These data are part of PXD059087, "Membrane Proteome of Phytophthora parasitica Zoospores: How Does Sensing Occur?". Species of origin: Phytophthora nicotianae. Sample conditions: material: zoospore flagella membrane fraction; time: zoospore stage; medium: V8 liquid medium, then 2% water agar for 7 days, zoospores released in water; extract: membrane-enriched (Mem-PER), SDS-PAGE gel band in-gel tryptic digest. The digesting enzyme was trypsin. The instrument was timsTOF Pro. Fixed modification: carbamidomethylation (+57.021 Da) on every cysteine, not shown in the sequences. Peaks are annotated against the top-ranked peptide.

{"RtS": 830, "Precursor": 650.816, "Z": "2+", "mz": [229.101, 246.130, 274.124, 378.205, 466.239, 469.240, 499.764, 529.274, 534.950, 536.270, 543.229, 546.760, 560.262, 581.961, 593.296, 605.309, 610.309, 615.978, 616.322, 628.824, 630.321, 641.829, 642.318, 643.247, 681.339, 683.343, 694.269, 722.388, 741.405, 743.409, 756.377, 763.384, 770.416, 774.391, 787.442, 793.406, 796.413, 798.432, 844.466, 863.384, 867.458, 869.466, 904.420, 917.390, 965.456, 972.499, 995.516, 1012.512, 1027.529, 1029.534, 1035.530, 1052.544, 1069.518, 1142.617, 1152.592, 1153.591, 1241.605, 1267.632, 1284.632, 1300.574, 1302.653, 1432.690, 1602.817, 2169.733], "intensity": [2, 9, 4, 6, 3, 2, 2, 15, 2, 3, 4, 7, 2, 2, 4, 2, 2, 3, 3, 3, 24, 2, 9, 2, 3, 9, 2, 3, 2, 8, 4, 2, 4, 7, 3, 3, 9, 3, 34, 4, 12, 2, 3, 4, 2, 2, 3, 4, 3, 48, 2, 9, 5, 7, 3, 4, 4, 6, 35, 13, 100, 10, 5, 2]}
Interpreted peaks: y4 at 378.205, y6 +AS at 536.270, y7 +F at 683.343, y8 +L at 796.413, y9 +A at 867.458, y10 +Q at 995.516, y11 +G at 1052.544, y12 +T at 1153.591, y11-NH3 at 1035.530
Proposed peptide: M(ox)TGQALFASSGSK, 90%
Monoisotopic mass: 1299.6129 Da; Explained intensity: 11%; Backbone bonds with an ion: 8 of 12; Observed mass: 1299.617 Da